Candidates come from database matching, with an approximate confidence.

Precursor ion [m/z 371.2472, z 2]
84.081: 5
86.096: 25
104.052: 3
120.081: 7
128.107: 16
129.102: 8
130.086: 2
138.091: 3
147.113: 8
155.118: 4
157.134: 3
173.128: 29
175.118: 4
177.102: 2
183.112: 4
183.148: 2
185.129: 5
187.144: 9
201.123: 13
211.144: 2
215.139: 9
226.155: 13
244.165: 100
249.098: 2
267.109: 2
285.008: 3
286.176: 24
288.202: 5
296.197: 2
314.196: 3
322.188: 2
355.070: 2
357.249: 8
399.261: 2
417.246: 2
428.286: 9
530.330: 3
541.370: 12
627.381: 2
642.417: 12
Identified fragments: imm(K-NH3) = 84.081, imm(L/I) = 86.096, y1-H2O = 129.102, y1-NH3 = 130.086, y1 = 147.113, int(LA-CO) = 157.134, a2 = 173.128, b2-H2O = 183.112, int(IP-CO) = 183.148, int(LA) = 185.129, int(TL-CO) = 187.144, b2 = 201.123, int(IP) = 211.144, int(TL) = 215.139, y2-H2O = 226.155, y2 = 244.165, int(TLA) = 286.176, b3-H2O = 296.197, y3 = 357.249, int(TLAI) = 399.261, y4 = 428.286, y5 = 541.370, y6 = 642.417
Rank 1: VTLAIPK [firm]
Mods: none; Calculated monoisotopic mass: 740.4796 Da; Precursor mass error: +0.3 ppm; Explained intensity: 82%; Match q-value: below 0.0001; Protein match: Trigger factor (tig, Q1LM61); Protein's organism: Cupriavidus metallidurans

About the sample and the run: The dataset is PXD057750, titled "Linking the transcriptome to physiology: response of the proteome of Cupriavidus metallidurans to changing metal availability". The sample originates from Cupriavidus metallidurans CH34. Sample details: medium: Tris-buffered mineral salt medium with sodium gluconate. Proteins were proteolysed with trypsin. Note that the data were acquired on Orbitrap Exploris 480 with HCD fragmentation.